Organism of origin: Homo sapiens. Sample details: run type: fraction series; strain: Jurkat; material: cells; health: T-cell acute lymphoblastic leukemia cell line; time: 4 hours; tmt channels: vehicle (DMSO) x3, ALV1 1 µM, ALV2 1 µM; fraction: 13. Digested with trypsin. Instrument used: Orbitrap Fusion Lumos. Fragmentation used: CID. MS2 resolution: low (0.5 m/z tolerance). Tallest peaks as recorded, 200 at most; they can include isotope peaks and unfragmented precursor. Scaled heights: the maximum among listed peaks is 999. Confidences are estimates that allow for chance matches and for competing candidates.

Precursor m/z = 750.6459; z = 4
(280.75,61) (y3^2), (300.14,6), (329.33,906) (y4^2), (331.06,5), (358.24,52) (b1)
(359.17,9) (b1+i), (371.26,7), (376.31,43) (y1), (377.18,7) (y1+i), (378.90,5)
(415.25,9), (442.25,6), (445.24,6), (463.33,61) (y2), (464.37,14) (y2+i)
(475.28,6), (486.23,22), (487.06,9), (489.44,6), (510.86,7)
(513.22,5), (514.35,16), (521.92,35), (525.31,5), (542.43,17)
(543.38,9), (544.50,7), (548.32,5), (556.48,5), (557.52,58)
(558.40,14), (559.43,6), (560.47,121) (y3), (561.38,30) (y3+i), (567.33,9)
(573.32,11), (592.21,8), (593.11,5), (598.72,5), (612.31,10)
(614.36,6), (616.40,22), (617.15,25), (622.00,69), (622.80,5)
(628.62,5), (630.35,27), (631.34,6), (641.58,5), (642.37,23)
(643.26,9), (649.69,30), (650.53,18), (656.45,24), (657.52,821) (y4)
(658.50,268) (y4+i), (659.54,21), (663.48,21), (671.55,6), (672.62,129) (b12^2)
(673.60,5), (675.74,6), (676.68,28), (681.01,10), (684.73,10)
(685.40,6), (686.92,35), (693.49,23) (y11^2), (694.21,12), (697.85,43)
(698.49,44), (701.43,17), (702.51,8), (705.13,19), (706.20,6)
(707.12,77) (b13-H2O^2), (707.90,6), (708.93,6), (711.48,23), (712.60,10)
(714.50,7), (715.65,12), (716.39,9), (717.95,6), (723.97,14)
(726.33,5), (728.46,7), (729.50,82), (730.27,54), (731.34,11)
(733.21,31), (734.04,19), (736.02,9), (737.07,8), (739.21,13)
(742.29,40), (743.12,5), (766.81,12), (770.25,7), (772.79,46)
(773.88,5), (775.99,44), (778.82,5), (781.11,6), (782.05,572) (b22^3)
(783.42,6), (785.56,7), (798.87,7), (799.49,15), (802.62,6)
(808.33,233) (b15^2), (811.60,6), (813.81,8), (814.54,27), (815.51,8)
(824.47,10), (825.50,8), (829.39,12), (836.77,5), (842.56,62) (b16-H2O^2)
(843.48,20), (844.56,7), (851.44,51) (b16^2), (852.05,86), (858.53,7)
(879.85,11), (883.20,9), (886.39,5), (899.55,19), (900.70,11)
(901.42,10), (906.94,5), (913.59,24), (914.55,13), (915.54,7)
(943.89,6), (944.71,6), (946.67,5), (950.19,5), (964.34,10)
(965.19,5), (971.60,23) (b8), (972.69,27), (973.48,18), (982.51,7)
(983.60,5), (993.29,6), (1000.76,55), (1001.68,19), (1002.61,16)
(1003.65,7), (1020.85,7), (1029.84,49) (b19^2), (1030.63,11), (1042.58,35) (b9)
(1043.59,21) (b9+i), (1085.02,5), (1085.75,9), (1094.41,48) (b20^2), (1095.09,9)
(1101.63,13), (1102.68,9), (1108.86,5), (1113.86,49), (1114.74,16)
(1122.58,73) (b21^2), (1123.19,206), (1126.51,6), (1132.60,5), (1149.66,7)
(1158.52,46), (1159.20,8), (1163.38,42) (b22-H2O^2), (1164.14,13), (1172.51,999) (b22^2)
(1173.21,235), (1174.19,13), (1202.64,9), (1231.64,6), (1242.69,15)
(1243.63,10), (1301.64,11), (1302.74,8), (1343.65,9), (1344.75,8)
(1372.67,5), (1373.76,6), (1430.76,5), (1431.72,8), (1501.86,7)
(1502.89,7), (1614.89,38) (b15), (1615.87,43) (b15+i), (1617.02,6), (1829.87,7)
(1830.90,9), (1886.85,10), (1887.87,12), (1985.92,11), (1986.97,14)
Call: (+229.16)-QPSGDSGLAAETSAISQDLEGVPPSK(+229.16) (confidence 99%)
Theoretical neutral mass: 2998.5501 Da
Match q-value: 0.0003
Protein: B-cell CLL/lymphoma 7 protein family member A (BCL7A, Q4VC05)
Precursor neutral mass: 2998.554 Da
Residues the ladder does not order: P2-L8, A10-T12, S13-I15, Q17-L19